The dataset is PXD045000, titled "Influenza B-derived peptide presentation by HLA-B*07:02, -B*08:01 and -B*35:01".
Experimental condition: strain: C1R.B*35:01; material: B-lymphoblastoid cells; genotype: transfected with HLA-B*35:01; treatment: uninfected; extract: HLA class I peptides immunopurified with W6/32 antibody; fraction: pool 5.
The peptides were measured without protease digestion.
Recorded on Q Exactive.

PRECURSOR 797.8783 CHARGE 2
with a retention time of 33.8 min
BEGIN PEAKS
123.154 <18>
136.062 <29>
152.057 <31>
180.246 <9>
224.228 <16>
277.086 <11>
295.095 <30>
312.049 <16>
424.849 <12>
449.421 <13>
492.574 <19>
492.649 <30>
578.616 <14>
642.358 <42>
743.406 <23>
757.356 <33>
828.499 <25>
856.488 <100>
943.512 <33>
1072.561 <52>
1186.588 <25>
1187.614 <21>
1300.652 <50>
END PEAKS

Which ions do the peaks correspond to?
277.09: y2-H2O; 295.10: y2; 642.36: b6; 743.41: b7; 856.49: b8; 943.51: b9; 1072.56: b10; 1186.59: b11; 1300.65: b12

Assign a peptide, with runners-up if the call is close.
{"AERTLATLSENNM[Oxidation]E": "secure, 99%"}

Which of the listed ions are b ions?
b6, b7, b8, b9, b10, b11 and b12.